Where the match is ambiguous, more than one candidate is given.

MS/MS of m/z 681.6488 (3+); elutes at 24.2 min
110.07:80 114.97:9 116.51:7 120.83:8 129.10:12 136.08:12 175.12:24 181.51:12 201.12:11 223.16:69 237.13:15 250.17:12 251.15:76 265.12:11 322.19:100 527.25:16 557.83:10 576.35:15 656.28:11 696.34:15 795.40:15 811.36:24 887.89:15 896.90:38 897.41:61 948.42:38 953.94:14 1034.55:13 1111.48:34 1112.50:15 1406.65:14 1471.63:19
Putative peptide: HLSGEISAHYHDTTGDFR
Probability correct: 0.90
Molecular formula: C88H127N27O30; Monoisotopic mass: 2041.9242 Da; Precursor error: +0.2 ppm; Bonds covered: 8 of 17; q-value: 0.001; Source protein: 26S proteasome non-ATPase regulatory subunit 2 (Rpn1, Q9VW54); Organism: Drosophila melanogaster; Observed mass: 2041.925 Da; Stretches of unproven order: H1-L2, S3-A8, T13-D16
Fragment annotation: H immonium at 110.07, Y immonium at 136.08, y1+ at 175.12, LS internal at 201.12, a2+ at 223.16, b2+ at 251.15, y2+ at 322.19, y6+ at 696.34, b8+ at 795.40, y7+ at 811.36, y16++ at 896.90, y16++ 13C at 897.41, y8+ at 948.42, y9+ at 1111.48

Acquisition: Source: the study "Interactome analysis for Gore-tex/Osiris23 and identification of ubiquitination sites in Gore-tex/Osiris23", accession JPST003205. Material from Drosophila melanogaster was analysed. Sample details: strain: Schneider 2 (S2) cells; material: cultured cells; medium: Sf-900II serum-free medium. Peptides were generated by digestion with trypsin.